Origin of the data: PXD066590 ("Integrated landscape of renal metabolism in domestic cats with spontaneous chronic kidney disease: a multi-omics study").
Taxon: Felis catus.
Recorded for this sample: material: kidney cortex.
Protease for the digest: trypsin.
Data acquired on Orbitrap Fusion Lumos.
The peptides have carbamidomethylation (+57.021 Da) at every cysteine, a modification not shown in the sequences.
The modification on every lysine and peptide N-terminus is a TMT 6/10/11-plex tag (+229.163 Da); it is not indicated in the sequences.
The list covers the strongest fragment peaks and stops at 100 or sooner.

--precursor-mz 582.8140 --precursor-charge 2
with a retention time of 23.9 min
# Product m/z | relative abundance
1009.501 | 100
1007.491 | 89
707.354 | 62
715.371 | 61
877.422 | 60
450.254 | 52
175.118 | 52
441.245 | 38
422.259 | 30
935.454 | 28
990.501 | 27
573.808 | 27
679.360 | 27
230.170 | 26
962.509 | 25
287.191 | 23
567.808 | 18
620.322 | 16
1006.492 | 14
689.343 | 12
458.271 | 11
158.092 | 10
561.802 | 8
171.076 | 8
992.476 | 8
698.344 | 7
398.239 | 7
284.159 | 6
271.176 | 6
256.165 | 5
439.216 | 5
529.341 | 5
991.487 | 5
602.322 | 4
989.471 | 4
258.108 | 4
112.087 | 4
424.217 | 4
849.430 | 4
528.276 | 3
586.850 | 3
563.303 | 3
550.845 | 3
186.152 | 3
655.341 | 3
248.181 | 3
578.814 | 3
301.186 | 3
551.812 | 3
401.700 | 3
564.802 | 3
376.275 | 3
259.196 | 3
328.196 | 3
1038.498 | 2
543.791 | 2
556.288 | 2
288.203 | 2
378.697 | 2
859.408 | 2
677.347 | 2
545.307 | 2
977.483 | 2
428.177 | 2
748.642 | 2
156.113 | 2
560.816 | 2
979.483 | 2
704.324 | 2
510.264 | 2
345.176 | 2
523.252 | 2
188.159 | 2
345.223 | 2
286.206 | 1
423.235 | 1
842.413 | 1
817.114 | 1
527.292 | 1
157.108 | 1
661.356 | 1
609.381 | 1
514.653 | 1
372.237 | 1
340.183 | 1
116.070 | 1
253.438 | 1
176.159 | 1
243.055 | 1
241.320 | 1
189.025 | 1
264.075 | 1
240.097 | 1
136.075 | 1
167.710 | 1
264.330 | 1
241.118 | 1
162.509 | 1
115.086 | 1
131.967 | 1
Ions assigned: 112.087 imm R-NH3, 136.075 imm Y, 157.108 y(1)-H2O+, 158.092 y(1)-NH3+, 171.076 internal P[+15.9949]G, 175.118 y(1)+, 230.170 tag ion, 240.097 internal P[+15.9949]GS-H2O, 258.108 internal P[+15.9949]GS, 259.196 a(1)+, 271.176 y(2)-NH3+, 284.159 internal P[+15.9949]GL, 287.191 b(1)+, 288.203 y(2)+, 328.196 y(3)-NH3+, 345.223 y(3)+, 422.259 a(2)+, 428.177 internal P[+15.9949]GSP[+15.9949]G, 441.245 y(4)-NH3+, 450.254 b(2)+, 458.271 y(4)+, 527.292 y(5)-H2O+, 528.276 y(5)-NH3+, 545.307 y(5)+, 563.303 b(3)+, 573.808 prec-H2O++, 602.322 y(6)+, 620.322 b(4)+, 679.360 a(5)+, 689.343 b(5)-H2O+, 698.344 y(7)-NH3+, 707.354 b(5)+, 715.371 y(7)+, 849.430 a(7)+, 859.408 b(7)-H2O+, 877.422 b(7)+, 962.509 a(8)+, 990.501 b(8)+
Sequences that fit: {"GYP[+15.9949]GSP[+15.9949]GLR": "90%"}
Modified residues: oxidation on P3 and oxidation on P6
Formula: C48[13C]4H82N13[15N]O16
Calculated mass: 1163.6138 Da
Precursor mass error: -0.3 ppm
Protein: Collagen IV NC1 domain-containing protein (COL4A1, A0ABI7WFR4)
Protein's organism: Felis catus
Measured neutral mass: 1163.613 Da